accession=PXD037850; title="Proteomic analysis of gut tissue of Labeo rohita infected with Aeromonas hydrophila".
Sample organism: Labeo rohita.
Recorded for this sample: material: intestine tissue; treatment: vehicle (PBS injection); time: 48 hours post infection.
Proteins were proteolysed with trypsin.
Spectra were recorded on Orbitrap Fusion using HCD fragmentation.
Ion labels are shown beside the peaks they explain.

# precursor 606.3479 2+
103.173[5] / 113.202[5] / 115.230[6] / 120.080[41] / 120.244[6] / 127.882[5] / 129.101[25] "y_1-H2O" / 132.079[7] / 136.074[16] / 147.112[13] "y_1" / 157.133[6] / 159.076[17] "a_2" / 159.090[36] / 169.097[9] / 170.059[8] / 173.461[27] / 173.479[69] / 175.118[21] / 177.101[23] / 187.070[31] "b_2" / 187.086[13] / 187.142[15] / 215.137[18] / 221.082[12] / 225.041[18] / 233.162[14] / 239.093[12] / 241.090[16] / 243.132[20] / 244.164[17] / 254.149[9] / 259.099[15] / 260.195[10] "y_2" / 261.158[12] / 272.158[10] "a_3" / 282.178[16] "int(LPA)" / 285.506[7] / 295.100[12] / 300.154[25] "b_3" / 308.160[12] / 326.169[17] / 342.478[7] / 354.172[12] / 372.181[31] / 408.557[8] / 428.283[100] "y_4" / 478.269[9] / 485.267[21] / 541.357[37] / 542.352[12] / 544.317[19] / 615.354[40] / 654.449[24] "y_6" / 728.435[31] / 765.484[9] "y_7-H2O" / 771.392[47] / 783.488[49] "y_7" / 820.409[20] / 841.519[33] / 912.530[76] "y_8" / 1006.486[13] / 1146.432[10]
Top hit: DAIEEILPALK
Est. probability: 99%
Close rivals: -
PTMs: none | Calculated mass: 1210.6809 Da | Share of listed intensity explained: 32% | Bonds covered: 7 of 10 | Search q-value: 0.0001